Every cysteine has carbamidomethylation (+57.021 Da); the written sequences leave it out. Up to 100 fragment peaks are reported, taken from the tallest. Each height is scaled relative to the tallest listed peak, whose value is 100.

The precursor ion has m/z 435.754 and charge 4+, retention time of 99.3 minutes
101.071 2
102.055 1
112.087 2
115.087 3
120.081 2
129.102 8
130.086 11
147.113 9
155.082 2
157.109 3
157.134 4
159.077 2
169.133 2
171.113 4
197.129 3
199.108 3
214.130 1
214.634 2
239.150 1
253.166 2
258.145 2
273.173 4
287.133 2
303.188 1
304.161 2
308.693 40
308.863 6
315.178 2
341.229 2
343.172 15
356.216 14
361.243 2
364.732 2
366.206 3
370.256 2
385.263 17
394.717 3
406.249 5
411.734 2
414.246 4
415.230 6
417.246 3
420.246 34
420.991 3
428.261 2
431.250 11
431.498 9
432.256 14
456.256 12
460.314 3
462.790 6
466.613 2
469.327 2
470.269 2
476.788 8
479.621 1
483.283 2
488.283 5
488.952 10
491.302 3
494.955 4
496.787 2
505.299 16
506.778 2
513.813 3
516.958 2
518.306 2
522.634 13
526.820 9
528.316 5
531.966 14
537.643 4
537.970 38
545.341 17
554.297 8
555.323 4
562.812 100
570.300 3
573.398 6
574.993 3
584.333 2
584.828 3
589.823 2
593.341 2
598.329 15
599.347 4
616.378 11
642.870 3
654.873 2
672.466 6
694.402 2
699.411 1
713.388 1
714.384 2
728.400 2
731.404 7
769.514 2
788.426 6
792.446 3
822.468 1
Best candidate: RGEIVRQIGDALREK 0.99
Mods: none
Calculated monoisotopic mass: 1738.9802 Da
Cleavages seen: 14 of 14
Taxon: Homo sapiens
Observed mass: 1738.987 Da
Order not fixed by the main ion series: none
Annotated peaks: {"Q immonium": 101.071, "E immonium": 102.055, "R-NH3 immonium": 112.087, "y1-H2O": 129.102, "y1-NH3": 130.086, "y1": 147.113, "internal-IG": 171.113, "b2": 214.130, "y2-H2O": 258.145, "y4++": 273.173, "y5++": 308.693, "a3": 315.178, "internal-ALR": 341.229, "b3": 343.172, "b6++": 356.216, "y6++": 366.206, "y7++": 394.717, "b7-NH3++": 411.734, "y3-H2O": 414.246, "y3-NH3": 415.230, "b7++": 420.246, "a4": 428.261, "parent-H2O++++": 431.250, "parent-NH3++++": 431.498, "y3": 432.256, "b4": 456.256, "y12+++": 466.613, "internal-ALRE": 470.269, "b8++": 476.788, "b13+++": 488.952, "b9-NH3++": 496.787, "b9++": 505.299, "y9-NH3++": 506.778, "y4-NH3": 528.316, "b14+++": 531.966, "y4": 545.341, "b10-NH3++": 554.297, "b5": 555.323, "b10++": 562.812, "y10-H2O++": 584.333, "y10-NH3++": 584.828, "b11-NH3++": 589.823, "y10++": 593.341, "b11++": 598.329, "y5-NH3": 599.347, "y5": 616.378, "y11++": 642.870, "b12++": 654.873, "b6-NH3": 694.402, "y12++": 699.411, "y6-H2O": 713.388, "y6-NH3": 714.384, "y6": 731.404, "y7": 788.426, "y14++": 792.446}

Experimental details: The analysed material came from Homo sapiens. Conditions of this sample: method: Q Exactive, LC-MS/MS. Protease for the digest: trypsin. How were the ions fragmented? By HCD.